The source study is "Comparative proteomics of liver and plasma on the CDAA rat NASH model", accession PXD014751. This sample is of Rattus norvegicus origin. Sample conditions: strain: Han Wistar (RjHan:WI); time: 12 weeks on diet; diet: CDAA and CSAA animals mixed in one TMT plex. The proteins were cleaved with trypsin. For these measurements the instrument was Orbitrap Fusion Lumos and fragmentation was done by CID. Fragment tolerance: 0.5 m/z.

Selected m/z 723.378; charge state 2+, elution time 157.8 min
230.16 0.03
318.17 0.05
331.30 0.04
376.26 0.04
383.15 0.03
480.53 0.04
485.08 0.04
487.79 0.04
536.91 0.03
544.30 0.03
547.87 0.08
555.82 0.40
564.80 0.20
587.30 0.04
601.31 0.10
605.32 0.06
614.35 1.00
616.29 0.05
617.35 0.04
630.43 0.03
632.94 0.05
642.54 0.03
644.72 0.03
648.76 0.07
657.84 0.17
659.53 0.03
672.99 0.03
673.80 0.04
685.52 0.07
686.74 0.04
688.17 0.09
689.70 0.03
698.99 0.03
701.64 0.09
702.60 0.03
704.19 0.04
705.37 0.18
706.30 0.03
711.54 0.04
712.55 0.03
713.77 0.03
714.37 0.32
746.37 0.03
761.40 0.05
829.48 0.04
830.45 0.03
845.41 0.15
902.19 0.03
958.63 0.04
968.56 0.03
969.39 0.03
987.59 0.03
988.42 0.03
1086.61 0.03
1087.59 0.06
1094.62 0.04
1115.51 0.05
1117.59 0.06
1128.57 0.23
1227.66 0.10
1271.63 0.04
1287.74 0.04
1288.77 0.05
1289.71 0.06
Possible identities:
* [+229.1629]-TPEQC[+57.0215]PSVVSL [very strong, 99%]
Calculated monoisotopic mass: 1444.7435 Da; Bond coverage: 5 of 10; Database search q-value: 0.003; From protein: 26S proteasome non-ATPase regulatory subunit 1 (Psmd1, O88761); Protein positions: 629-639; Organism: Rattus norvegicus; Observed mass: 1444.741 Da; Peptide ends: one end was not made by the enzyme
Fragment annotation:
318.17: y3+
331.30: b1+
601.31: y6+
685.52: b4+
714.37: p-H2O++
761.40: y7+
845.41: b5+
1115.51: y10+
1128.57: b8+
1227.66: b9+